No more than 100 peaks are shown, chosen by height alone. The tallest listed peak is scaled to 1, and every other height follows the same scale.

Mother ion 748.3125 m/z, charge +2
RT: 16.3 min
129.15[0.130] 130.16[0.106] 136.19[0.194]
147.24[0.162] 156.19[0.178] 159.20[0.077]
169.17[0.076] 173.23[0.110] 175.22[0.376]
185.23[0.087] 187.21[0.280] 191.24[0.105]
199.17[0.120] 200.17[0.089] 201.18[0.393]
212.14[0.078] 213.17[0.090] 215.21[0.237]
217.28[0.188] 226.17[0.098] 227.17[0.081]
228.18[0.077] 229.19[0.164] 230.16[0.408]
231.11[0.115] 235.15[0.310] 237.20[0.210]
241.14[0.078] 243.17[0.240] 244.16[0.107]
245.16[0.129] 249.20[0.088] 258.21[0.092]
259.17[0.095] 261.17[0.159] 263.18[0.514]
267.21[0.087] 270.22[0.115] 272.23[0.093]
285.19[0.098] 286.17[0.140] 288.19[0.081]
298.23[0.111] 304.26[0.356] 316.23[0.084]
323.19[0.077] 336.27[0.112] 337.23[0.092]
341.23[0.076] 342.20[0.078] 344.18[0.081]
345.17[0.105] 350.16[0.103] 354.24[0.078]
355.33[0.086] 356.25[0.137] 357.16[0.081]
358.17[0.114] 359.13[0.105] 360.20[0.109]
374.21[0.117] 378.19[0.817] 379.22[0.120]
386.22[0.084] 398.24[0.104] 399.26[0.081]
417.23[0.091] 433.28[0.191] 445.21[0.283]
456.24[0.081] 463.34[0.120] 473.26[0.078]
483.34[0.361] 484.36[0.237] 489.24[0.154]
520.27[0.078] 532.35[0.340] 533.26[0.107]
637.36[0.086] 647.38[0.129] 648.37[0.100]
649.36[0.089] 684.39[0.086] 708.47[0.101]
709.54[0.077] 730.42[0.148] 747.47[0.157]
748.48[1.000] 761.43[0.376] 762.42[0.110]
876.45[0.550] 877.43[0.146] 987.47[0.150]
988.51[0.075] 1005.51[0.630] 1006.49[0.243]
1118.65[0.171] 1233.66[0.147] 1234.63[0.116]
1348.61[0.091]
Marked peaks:
- y1, 175.22
- a2, 235.15
- b2-18, 245.16
- b2, 263.18
- y2, 304.26
- a3, 350.16
- b3-18, 360.20
- b3, 378.19
- b3 13C, 379.22
- y3, 433.28
- a4, 463.34
- b4-18, 473.26
- y4, 532.35
- y4 13C, 533.26
- y5, 647.38
- y6, 761.43
- y6 13C, 762.42
- y7, 876.45
- y7 13C, 877.43
- y8-18, 987.47
- y8, 1005.51
- y8 13C, 1006.49
- y9, 1118.65
- y10, 1233.66
- y10 13C, 1234.63
- y11, 1348.61
Best candidate: FDDLEDNDVEER
P(correct): 99%
PTMs: none | Formula: C61H90N16O28 | Share of listed intensity explained: 39% | Bond coverage: 11 of 11 | Protein match: Uncharacterized protein LOC100577885 (100577885, A0A7M7GDV8) | Precursor neutral mass: 1494.610 Da | Order not shown by the fragments: none

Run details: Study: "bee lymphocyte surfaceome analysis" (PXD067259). Derived from Apis mellifera. The sample: material: hemocytes; extract: cell-surface tryptic shaving peptides. Proteins were digested with trypsin. MS/MS on Orbitrap Exploris 240, fragmentation by HCD. Fragment m/z values are accurate only to about 0.5.